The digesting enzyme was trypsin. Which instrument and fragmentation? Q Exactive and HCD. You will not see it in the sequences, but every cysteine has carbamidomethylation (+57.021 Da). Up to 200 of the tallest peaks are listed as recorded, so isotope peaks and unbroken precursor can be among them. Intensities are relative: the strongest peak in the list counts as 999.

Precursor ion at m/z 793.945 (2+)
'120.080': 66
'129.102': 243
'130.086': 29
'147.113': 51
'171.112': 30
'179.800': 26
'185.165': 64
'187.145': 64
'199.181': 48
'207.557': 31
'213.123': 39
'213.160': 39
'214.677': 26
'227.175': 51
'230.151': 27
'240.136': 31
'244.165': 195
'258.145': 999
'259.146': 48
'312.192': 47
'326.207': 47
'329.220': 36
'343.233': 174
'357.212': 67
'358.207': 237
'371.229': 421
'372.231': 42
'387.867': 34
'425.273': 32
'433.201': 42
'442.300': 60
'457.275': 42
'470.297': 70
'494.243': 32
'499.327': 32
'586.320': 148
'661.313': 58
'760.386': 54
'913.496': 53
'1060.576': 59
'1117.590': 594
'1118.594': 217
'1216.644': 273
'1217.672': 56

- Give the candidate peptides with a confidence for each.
  SGLLVGFDLVEVNPK
Confidence in the match: 99%

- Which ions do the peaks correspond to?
  - 147.113: y1
- 244.165: y2
- 358.207: y3
- 457.275: y4
- 586.320: y5
- 913.496: y8
- 1060.576: y9
- 1117.590: y10
- 1216.644: y11
- 258.145: b3
- 371.229: b4
- 470.297: b5
- 129.102: y1-H2O
- 130.086: y1-NH3
- 240.136: b3-H2O
- 230.151: a3
- 343.233: a4
- 442.300: a5
- 171.112: int. GL
- 185.165: int. LV-CO
- 199.181: int. LL-CO
- 213.160: int. LV
- 227.175: int. LL
- 120.080: immonium F
- 259.146: b3 iso1
- 372.231: b4 iso1
- 1118.594: y10 iso1